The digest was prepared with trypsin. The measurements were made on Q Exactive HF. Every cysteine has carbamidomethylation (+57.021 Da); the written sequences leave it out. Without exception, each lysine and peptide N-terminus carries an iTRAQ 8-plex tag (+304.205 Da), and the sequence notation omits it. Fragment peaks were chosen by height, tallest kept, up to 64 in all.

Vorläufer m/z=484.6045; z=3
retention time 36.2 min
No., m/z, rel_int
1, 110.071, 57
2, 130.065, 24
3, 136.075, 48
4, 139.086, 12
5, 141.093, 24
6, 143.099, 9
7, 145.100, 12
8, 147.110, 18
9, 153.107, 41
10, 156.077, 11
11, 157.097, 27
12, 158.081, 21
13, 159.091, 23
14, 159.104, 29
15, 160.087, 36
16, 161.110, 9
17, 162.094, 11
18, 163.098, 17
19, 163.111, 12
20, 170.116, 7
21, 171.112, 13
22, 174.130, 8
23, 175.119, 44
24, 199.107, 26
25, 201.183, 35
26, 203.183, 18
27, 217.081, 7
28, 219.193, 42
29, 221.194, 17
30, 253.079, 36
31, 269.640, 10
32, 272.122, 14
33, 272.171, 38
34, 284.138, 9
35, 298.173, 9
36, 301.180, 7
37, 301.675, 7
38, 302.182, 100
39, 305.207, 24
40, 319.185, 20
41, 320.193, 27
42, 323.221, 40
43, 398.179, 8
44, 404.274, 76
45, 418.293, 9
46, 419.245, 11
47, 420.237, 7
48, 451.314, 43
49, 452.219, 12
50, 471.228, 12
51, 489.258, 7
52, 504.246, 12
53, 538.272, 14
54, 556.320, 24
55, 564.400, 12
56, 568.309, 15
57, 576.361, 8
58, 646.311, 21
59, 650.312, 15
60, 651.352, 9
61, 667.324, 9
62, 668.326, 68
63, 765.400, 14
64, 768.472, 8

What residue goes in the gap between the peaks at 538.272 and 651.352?
Observed difference: 113.080. Matching residue: leucine or isoleucine (L/I). Residue mass: 113.084.

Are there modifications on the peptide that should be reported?
The answer is no.

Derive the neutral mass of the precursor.
(m/z − 1.00728) × 3 = 1450.792 Da.

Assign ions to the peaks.
175.119	y1 +R
272.171	y2 +P
538.272	y4 +HE
269.640	y4(2+)
651.352	y5 +L
765.400	y6 +N
404.274	b1 +V
398.179	internal-PWN
110.071	immonium H
159.091	immonium W

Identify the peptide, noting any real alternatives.
1) VPWNLHEPR: 99%

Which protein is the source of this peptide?
Beta-galactosidase (C7M84_012111, A0A3R7PF85), residues 80 to 88.

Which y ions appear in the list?
y1, y2, y4, y5 and y6.

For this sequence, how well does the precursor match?
With a calculated m/z of 484.6069, the error comes to -4.9 ppm.